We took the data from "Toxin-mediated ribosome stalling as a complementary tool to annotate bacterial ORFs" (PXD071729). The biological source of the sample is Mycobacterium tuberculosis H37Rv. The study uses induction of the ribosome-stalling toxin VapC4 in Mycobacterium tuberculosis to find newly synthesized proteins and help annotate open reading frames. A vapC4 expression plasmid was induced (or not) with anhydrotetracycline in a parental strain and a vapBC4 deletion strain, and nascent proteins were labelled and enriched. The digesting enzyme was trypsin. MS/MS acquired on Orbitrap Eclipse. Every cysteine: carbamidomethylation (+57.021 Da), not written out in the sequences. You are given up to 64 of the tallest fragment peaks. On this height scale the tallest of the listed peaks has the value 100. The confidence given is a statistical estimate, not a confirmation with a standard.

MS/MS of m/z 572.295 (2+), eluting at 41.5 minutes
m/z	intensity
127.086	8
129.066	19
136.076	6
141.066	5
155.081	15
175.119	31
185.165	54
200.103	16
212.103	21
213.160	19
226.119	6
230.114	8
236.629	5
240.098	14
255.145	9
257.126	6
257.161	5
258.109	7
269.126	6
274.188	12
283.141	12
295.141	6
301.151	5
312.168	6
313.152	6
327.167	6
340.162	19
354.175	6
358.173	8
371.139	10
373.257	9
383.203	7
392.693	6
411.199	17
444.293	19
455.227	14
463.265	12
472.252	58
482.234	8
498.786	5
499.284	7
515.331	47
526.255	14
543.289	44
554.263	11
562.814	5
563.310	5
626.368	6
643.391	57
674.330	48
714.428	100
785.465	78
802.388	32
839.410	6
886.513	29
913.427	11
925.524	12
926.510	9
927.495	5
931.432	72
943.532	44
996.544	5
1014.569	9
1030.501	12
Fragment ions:
y1+: 175.119
y4+: 472.252
y5+: 543.289
y6+: 674.330
y7+: 802.388
y8+: 931.432
y9+: 1030.501
b2+: 213.160
y3-NH3+: 358.173
y4-NH3+: 455.227
y7-H2O++: 392.693
y8-H2O+: 913.427
a2+: 185.165
Proposed sequence: IVEQMAPAER
ID confidence: firm
Other possibilities: none close
Modified residues: none | Molecular formula: C48H82N14O16S | Calculated monoisotopic mass: 1142.5754 Da | Explained intensity: 35% | Backbone bonds with an ion: 7 of 9 | Protein match: Probable transcriptional regulatory protein (Rv1404, P71672) | Position in protein: 127-136 | Species: Mycobacterium tuberculosis | Residues whose order the peaks leave open: P7-E9
Likely interfering peptide: GAAGTAAQAAVVR (2+), giving b2+ 129.066, b3+ 200.103, b4+ 257.126, y2+ 274.188, y3+ 373.257, y4+ 444.293, y5+ 515.331, y6+ 643.391, y7+ 714.428, y8+ 785.465, y9+ 886.513, y10+ 943.532, y11+ 1014.569